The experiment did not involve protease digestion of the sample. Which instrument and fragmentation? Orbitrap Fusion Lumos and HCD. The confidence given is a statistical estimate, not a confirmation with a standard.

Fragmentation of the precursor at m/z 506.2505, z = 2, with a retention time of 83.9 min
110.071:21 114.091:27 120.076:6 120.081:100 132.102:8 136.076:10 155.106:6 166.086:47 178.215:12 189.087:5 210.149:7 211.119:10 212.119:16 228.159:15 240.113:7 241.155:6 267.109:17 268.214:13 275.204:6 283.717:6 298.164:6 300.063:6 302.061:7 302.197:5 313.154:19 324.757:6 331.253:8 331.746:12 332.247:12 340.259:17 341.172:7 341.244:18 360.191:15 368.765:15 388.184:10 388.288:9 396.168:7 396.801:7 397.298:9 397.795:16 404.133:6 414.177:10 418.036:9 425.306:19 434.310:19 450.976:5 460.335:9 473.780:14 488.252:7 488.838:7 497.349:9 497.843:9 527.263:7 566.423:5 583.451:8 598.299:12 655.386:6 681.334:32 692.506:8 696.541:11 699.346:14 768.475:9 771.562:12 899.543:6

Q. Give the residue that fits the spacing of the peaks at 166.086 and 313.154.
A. The distance between the peaks is 147.068, which fits the residue mass of phenylalanine (F), 147.068.

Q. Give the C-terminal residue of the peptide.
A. Phenylalanine [F].

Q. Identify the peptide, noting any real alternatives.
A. HEFIATFF
How sure: firm, 99%

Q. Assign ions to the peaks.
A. H immonium (110.071); F immonium (120.081); y1 (166.086); b2 (267.109); y2 (313.154); b6-H2O++ (341.172); b3-H2O (396.168); b3 (414.177); b4 (527.263); b5 (598.299); b6-H2O (681.334); b6 (699.346)

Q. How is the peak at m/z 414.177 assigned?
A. The ion b3 gives the peak at m/z 414.177; it corresponds to the first 3 residues (HEF), charge 1+.